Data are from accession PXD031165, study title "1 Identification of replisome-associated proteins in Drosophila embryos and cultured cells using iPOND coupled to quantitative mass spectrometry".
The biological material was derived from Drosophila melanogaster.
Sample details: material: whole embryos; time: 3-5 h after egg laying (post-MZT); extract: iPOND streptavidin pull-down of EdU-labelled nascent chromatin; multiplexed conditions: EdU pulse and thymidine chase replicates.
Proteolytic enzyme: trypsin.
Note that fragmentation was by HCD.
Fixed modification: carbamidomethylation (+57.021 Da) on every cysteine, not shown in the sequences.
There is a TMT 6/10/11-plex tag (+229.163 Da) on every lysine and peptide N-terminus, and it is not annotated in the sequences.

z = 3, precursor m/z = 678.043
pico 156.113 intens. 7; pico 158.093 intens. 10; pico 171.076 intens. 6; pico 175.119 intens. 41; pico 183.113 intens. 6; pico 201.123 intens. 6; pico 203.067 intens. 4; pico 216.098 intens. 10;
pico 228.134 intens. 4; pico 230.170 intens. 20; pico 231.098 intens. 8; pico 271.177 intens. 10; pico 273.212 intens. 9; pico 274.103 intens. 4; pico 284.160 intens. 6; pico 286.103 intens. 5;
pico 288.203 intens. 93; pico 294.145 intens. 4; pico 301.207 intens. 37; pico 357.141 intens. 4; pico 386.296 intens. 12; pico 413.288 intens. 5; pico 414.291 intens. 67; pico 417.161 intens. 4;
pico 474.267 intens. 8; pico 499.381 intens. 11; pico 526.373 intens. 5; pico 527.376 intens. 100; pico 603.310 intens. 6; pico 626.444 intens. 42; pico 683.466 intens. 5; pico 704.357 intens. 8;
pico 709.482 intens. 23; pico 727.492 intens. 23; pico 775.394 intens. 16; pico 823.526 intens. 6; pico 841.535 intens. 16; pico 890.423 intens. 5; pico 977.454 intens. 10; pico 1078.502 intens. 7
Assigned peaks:
175.119  y1 +R
288.203  y2 +L
474.267  y4 +AD
603.310  y5 +E
704.357  y6 +T
775.394  y7 +A
890.423  y8 +D
977.454  y9 +S
1078.502  y10 +T
301.207  b1 +A
414.291  b2 +I
527.376  b3 +L
626.444  b4 +V
727.492  b5 +T
841.535  b6 +N
158.093  y1-NH3
271.177  y2-NH3
709.482  b5-H2O
823.526  b6-H2O
273.212  a1
386.296  a2
499.381  a3
183.113  internal-VT-H2O
201.123  internal-VT
203.067  internal-SD
216.098  internal-TN
228.134  internal-NL
231.098  internal-TE
274.103  internal-SDA
417.161  internal-DATE
230.170  tag ion
Top hit: AILVTNLTSDATEADLR
Certainty: firm
Mods: only the fixed ones
Formula: C84[13C]4H151N22[15N]O31
Theoretical neutral mass: 2031.1051 Da
Explained intensity: 93%
Bonds covered: 15 of 16
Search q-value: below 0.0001
Protein match: DNA-binding protein modulo (mod, P13469)
Observed mass: 2031.107 Da